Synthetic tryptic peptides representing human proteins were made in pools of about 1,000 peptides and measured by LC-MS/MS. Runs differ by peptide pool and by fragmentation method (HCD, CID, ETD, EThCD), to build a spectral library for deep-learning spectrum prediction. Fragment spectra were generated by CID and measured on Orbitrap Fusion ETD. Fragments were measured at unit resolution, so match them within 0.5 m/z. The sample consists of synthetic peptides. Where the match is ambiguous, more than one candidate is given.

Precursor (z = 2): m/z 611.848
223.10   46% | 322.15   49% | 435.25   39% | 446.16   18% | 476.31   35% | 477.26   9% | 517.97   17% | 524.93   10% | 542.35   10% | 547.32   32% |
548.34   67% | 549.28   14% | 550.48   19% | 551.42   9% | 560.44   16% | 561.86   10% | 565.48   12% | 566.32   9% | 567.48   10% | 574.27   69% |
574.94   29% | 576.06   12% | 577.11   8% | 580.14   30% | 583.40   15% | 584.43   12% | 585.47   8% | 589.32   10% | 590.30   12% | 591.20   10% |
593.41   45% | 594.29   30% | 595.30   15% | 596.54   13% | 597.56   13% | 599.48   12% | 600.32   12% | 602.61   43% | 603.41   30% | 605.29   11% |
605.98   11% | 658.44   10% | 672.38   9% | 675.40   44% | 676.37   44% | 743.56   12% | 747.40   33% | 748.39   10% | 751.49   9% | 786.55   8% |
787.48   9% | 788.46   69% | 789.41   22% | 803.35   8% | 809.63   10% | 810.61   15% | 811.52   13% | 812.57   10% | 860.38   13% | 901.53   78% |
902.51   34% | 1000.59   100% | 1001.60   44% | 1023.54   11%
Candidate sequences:
1. AKYLAQIIVM(ox)G (prob. 0.99)
Molecular formula: C56H95N13O15S; Calculated mass: 1221.6791 Da; Intensity explained: 56%; Specificity: one end was not made by the enzyme; Order taken from the database: A1-K2, M10-G11
Peak identities:
223.10   46% (y2) | 322.15   49% (y3) | 435.25   39% (y4) | 446.16   18% (unassigned) | 476.31   35% (b4) | 477.26   9% (b4 iso1) | 517.97   17% (unassigned) | 524.93   10% (unassigned) | 542.35   10% (unassigned) | 547.32   32% (b5) |
548.34   67% (y5) | 549.28   14% (y5 iso1) | 550.48   19% (unassigned) | 551.42   9% (unassigned) | 560.44   16% (unassigned) | 561.86   10% (unassigned) | 565.48   12% (unassigned) | 566.32   9% (unassigned) | 567.48   10% (unassigned) | 574.27   69% (unassigned) |
574.94   29% (unassigned) | 576.06   12% (unassigned) | 577.11   8% (unassigned) | 580.14   30% (unassigned) | 583.40   15% (unassigned) | 584.43   12% (unassigned) | 585.47   8% (unassigned) | 589.32   10% (unassigned) | 590.30   12% (unassigned) | 591.20   10% (unassigned) |
593.41   45% (unassigned) | 594.29   30% (unassigned) | 595.30   15% (unassigned) | 596.54   13% (unassigned) | 597.56   13% (unassigned) | 599.48   12% (unassigned) | 600.32   12% (unassigned) | 602.61   43% (prec-H2O++) | 603.41   30% (unassigned) | 605.29   11% (unassigned) |
605.98   11% (unassigned) | 658.44   10% (unassigned) | 672.38   9% (unassigned) | 675.40   44% (b6) | 676.37   44% (y6) | 743.56   12% (unassigned) | 747.40   33% (y7) | 748.39   10% (y7 iso1) | 751.49   9% (unassigned) | 786.55   8% (unassigned) |
787.48   9% (unassigned) | 788.46   69% (b7) | 789.41   22% (b7 iso1) | 803.35   8% (unassigned) | 809.63   10% (unassigned) | 810.61   15% (unassigned) | 811.52   13% (unassigned) | 812.57   10% (unassigned) | 860.38   13% (y8) | 901.53   78% (b8) |
902.51   34% (b8 iso1) | 1000.59   100% (b9) | 1001.60   44% (b9 iso1) | 1023.54   11% (y9)